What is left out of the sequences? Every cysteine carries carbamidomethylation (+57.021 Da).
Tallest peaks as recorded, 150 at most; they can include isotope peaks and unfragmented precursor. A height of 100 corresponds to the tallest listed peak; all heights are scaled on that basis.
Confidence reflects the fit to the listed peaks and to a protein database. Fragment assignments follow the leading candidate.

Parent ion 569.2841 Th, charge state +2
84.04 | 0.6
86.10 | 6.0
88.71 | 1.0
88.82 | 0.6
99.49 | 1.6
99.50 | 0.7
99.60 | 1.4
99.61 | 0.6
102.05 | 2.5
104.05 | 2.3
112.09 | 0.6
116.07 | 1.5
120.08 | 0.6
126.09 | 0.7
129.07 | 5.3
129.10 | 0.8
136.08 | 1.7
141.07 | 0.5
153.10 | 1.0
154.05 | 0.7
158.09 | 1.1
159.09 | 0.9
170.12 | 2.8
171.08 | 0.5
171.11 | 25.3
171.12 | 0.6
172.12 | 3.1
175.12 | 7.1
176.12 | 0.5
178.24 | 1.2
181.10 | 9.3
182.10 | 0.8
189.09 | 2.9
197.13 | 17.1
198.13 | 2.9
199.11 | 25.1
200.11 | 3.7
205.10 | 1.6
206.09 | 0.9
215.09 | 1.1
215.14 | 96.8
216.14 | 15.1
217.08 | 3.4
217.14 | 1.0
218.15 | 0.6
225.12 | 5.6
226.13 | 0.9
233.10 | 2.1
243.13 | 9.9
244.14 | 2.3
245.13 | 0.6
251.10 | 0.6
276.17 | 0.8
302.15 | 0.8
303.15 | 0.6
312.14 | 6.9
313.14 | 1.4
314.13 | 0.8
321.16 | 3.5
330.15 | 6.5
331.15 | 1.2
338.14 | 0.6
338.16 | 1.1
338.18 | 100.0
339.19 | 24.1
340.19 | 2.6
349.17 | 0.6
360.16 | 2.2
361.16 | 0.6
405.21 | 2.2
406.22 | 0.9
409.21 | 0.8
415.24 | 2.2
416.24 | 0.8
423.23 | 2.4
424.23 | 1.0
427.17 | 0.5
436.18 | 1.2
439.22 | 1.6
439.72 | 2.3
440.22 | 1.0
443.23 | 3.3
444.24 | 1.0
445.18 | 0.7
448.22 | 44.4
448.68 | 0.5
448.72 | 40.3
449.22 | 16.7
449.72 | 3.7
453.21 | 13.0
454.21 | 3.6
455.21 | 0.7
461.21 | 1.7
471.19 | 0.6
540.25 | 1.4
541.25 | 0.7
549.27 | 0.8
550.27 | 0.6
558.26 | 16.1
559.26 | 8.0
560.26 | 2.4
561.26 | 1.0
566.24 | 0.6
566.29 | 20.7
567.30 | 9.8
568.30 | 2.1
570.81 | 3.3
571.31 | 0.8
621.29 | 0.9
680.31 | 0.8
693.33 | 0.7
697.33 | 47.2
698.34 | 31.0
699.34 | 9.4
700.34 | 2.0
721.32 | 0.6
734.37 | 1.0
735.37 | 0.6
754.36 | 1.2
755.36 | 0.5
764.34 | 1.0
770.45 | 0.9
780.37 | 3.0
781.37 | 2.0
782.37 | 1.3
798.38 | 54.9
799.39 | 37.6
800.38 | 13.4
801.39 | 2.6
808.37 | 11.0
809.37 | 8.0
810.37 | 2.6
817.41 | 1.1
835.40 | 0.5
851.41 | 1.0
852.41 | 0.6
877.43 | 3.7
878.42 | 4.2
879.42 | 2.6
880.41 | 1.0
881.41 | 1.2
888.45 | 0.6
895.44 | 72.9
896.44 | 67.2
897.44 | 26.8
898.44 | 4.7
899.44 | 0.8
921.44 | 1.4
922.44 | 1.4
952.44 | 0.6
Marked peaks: 175.12 = y1 +R, 338.18 = y2 +Y, 453.21 = y3 +D, 566.29 = y4 +L, 697.33 = y5 +M, 349.17 = y5^2, 798.38 = y6 +T, 895.44 = y7 +P, 448.22 = y7^2, 243.13 = b2 +EI, 158.09 = y1-17, 321.16 = y2-17, 436.18 = y3-17, 549.27 = y4-17, 680.31 = y5-17, 780.37 = y6-18, 877.43 = y7-18, 439.22 = y7-18^2, 225.12 = b2-18, 423.23 = b4-18, 102.05 = a1, 215.14 = a2, 171.11 = internal PT-28, 181.10 = internal PT-18, 199.11 = internal PT, 205.10 = internal TM-28, 215.09 = internal TM-18, 233.10 = internal TM, 245.13 = internal ML, 312.14 = internal PTM-18, 330.15 = internal PTM, 360.16 = internal MLD, 443.23 = internal IPTM, 461.21 = internal TMLD, 558.26 = internal PTMLD, 721.32 = internal PTMLDY, 84.04 = Imm-E-18, 86.10 = Imm-L/I, 104.05 = Imm-M, 112.09 = Imm-R-17, 136.08 = Imm-Y, 172.12 = internal PT-28 isotope, 176.12 = y1 isotope, 182.10 = internal PT-18 isotope, 200.11 = internal PT isotope, 216.14 = a2 isotope, 217.14 = a2 2nd isotope, 226.13 = b2-18 isotope, 244.14 = b2 isotope, 313.14 = internal PTM-18 isotope, 331.15 = internal PTM isotope, 339.19 = y2 isotope, 340.19 = y2 2nd isotope, 361.16 = internal MLD isotope, 424.23 = b4-18 isotope, 444.24 = internal IPTM isotope, 448.72 = y7^2 isotope, 449.22 = y7^2 2nd isotope, 449.72 = y7^2 3rd isotope, 454.21 = y3 isotope, 455.21 = y3 2nd isotope, 550.27 = y4-17 isotope, 559.26 = internal PTMLD isotope, 560.26 = internal PTMLD 2nd isotope, 567.30 = y4 isotope, 568.30 = y4 2nd isotope, 698.34 = y5 isotope, 699.34 = y5 2nd isotope, 700.34 = y5 3rd isotope, 781.37 = y6-18 isotope, 799.39 = y6 isotope, 800.38 = y6 2nd isotope, 801.39 = y6 3rd isotope, 896.44 = y7 isotope, 897.44 = y7 2nd isotope, 898.44 = y7 3rd isotope
Peptide: EIPTMLDYR - 99%
Elemental formula: C50H80N12O16S
Bonds covered: 7 of 8
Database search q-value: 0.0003
From protein: Phosphoserine aminotransferase (serC, A0A2D3L5L3)
Residues: 213-221
Species: Prevotella intermedia
Observed mass: 1136.554 Da

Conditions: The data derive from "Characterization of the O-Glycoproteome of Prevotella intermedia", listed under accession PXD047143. The sample originates from Prevotella intermedia ATCC 25611 = DSM 20706. Sample conditions: strain: ATCC 25611. Proteins were cut into peptides with trypsin. Peptides were fragmented with HCD and the spectra were recorded on Orbitrap Fusion Lumos.